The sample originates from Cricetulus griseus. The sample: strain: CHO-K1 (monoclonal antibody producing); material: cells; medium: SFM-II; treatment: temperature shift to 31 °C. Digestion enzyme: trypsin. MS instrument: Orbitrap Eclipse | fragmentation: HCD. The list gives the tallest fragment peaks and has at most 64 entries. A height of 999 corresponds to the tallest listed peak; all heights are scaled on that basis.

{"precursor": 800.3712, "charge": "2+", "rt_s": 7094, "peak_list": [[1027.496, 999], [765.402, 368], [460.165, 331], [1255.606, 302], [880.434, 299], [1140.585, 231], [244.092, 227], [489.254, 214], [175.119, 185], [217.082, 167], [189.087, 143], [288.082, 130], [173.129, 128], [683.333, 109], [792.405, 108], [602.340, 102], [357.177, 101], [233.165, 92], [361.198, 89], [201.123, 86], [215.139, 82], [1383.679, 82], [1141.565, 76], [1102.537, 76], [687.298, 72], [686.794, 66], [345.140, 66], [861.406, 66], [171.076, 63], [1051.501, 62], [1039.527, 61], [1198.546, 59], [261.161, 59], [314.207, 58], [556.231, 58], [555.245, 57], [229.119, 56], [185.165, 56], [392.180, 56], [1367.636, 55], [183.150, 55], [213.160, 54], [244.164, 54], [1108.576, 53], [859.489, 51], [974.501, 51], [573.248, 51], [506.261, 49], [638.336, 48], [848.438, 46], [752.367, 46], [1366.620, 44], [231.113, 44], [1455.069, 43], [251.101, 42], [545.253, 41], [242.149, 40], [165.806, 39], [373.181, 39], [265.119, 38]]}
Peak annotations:
m/z 175.119: y1
m/z 361.198: y2
m/z 489.254: y3
m/z 602.340: y4
m/z 765.402: y5
m/z 880.434: y6
m/z 1027.496: y7
m/z 1140.585: y8
m/z 1255.606: y9
m/z 1383.679: y10
m/z 217.082: b2
m/z 345.140: b3
m/z 460.165: b4
m/z 573.248: b5
m/z 683.333: y10-H2O^2+
m/z 555.245: b5-H2O
m/z 189.087: a2
m/z 545.253: a5
m/z 201.123: int DI-CO
m/z 229.119: int DI
m/z 233.165: int IF-CO
m/z 242.149: int IQ
m/z 244.092: int QD
m/z 261.161: int IF
m/z 357.177: int QDI
m/z 392.180: int DYI
Rank 1: SEQDIFDYIQWR [firm, 99%]
Modifications: none | Elemental formula: C73H102N18O23 | Monoisotopic mass: 1598.7365 Da | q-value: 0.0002 | Species: Cricetulus griseus | Stretches of unproven order: S1-E2